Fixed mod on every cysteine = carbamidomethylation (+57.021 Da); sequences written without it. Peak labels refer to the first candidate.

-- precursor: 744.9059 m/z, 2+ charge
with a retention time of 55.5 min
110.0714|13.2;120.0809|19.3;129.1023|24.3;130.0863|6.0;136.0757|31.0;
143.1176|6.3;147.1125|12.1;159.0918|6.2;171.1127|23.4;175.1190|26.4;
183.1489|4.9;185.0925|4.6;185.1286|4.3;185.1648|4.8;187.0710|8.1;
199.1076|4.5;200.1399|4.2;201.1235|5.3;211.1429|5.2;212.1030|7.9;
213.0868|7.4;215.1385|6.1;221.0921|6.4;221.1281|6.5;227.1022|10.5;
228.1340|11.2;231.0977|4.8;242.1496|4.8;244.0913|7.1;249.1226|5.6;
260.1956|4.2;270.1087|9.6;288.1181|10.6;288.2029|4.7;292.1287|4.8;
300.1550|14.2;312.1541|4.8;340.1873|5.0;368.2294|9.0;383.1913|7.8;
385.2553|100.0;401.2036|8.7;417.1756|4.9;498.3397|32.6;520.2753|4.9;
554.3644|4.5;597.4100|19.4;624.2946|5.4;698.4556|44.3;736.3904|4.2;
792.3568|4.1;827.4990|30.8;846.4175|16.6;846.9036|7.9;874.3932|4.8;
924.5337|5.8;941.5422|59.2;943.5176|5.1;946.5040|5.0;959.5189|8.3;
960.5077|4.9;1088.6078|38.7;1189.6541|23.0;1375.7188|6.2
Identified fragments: imm(F) = 120.0809; a2 = 143.1176; b2 = 171.1127; y1 = 175.1190; internal-IP-CO = 183.1489; internal-GE = 187.0710; internal-TV = 201.1235; internal-IP = 211.1429; internal-ET-H2O = 213.0868; internal-TF-CO = 221.1281; internal-ET = 231.0977; internal-NE = 244.0913; internal-TF = 249.1226; internal-GET-H2O = 270.1087; internal-GET = 288.1181; y2 = 288.2029; b3 = 300.1550; y3-NH3 = 368.2294; b4-H2O = 383.1913; y3 = 385.2553; b4 = 401.2036; y4 = 498.3397; y5 = 597.4100; y6 = 698.4556; precursor-NH3++ = 736.3904; y7 = 827.4990; b8-H2O = 874.3932; y8 = 941.5422; y9 = 1088.6078; y10 = 1189.6541; y12 = 1375.7188
Interpretation: LGETFNETVIPLR
Posterior probability: 99%
Close rivals: -
Formula: C67H109N17O21 | Precursor mass error: -0.8 ppm | Matched intensity: 68% | Bonds covered: 12 of 12 | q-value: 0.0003 | Measured neutral mass: 1487.797 Da | Order not shown by the fragments: none

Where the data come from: The protein sample was treated with trypsin for digestion. Run on Q Exactive HF.